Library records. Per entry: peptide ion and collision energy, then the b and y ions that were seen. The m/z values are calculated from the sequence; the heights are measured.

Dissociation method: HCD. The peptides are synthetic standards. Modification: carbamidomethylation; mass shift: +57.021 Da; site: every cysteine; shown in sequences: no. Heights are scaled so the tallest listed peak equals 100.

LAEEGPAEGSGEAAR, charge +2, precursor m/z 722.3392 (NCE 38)
175.119 43 y1
185.128 58 b2
246.156 6 y2
314.171 20 b3
317.193 18 y3
503.257 15 y5
590.289 16 y6
647.311 100 y7
776.353 42 y8
847.390 22 y9
944.443 76 y10
1001.465 83 y11
1130.507 25 y12
1259.550 11 y13

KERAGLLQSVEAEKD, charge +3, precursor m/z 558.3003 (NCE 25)
134.045 39 y1
262.140 33 y2
384.740 51 b7^2
448.769 71 b8^2
453.214 15 y8^2
462.219 27 y4
492.285 47 b9^2
541.819 46 b10^2
542.305 16 b5
591.262 50 y5
606.341 39 b11^2
641.859 21 b12^2
655.389 23 b6
690.330 22 y6
706.381 100 b13^2
768.473 17 b7
770.428 27 b14^2
772.899 12 y14^2
777.362 75 y7
905.421 17 y8

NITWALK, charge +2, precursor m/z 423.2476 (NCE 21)
147.113 6 y1
228.134 24 b2
260.197 5 y2
309.684 1 y5^2
329.182 2 b3
331.234 5 y3
366.226 4 y6^2
517.313 10 y4
586.298 1 b5
618.361 100 y5
731.445 4 y6

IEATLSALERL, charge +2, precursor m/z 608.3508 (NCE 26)
132.102 1 y1
243.134 100 b2
288.203 7 y2
314.171 31 b3
401.245 2 y7^2
415.219 24 b4
417.246 11 y3
451.769 1 y8^2
487.287 3 y9^2
528.303 8 b5
530.330 18 y4
542.803 10 b10^2
551.809 2 y10^2
601.367 28 y5
615.335 2 b6
686.372 2 b7
688.399 83 y6
799.456 1 b8
801.483 35 y7
902.531 34 y8
928.499 1 b9
973.568 87 y9
1084.600 3 b10
1102.610 16 y10

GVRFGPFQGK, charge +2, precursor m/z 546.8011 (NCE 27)
147.113 38 y1
157.097 7 b2
204.134 100 y2
307.674 7 b6^2
313.198 29 b3
332.193 24 y3
381.208 12 b7^2
445.238 16 b8^2
460.267 12 b4
468.756 11 y8^2
473.748 11 b9^2
479.261 5 y4
517.288 25 b5
518.290 13 y9^2
576.314 13 y5
614.341 5 b6
633.336 12 y6
761.409 70 b7
780.404 23 y7
889.468 93 b8
936.505 5 y8
946.489 40 b9

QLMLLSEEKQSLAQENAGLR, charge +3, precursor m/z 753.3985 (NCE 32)
175.119 43 y1
242.150 42 b2
345.224 8 y3
373.190 33 b3
416.262 13 y4
486.267 6 y9^2
486.274 6 b4
530.305 34 y5
657.860 25 y12^2
659.347 52 y6
736.395 8 b13^2
787.406 64 y7
830.418 54 y15^2
858.443 100 y8
886.961 36 y16^2
943.503 35 y17^2
971.527 36 y9
1009.023 37 y18^2
1058.559 79 y10
1186.617 48 y11

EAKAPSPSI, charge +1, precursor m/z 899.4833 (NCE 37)
201.087 3 b2
219.134 14 y2
316.187 100 y3
329.182 5 b3
400.219 33 b4
403.219 19 y4
500.271 16 y5
571.309 6 y6

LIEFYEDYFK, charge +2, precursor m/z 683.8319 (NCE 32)
147.113 19 y1
227.175 82 b2
294.181 33 y2
356.218 21 b3
432.692 4 y6^2
457.245 44 y3
572.271 36 y4
701.314 33 y5
864.377 47 y6
1011.446 59 y7
1140.488 100 y8
1253.573 10 y9

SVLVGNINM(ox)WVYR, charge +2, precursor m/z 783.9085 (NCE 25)
175.119 8 y1
187.108 31 b2
300.192 95 b3
338.182 26 y2
399.260 25 b4
437.251 12 y3
456.282 5 b5
499.250 1 y7^2
556.271 2 y8^2
570.325 5 b6
584.782 9 y9^2
623.330 12 y4
634.316 41 y10^2
683.409 10 b7
690.858 53 y11^2
770.365 8 y5
797.452 1 b8
884.408 50 y6
944.487 3 b9
997.492 17 y7
1111.535 20 y8
1130.566 1 b10
1168.557 100 y9
1229.635 3 b11
1267.625 25 y10
1380.709 6 y11
1392.698 1 b12

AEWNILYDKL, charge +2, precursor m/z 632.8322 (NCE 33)
132.102 7 y1
201.087 51 b2
260.197 47 y2
375.224 46 y3
387.166 13 b3
501.209 27 b4
538.287 80 y4
614.293 23 b5
651.371 100 y5
727.377 6 b6
764.455 46 y6
878.498 56 y7
1064.578 67 y8

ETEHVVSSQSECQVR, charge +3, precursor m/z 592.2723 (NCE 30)
175.119 25 y1
274.187 14 y2
281.642 6 y4^2
389.679 10 y6^2
402.246 17 y3
497.199 11 b4
499.233 7 b9^2
562.277 73 y4
596.267 25 b5
691.319 40 y5
695.336 37 b6
778.351 100 y6
782.368 15 b7
823.384 7 y14^2
906.410 8 y7
997.458 7 b9

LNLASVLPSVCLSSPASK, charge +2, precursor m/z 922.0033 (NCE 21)
147.113 5 y1
228.134 10 b2
341.218 13 b3
402.235 9 y4
412.255 13 b4
598.356 22 b6
711.440 23 b7
849.413 12 y8
1132.567 100 y11
1245.651 38 y12
1344.719 13 y13
1431.751 9 y14
1502.788 9 y15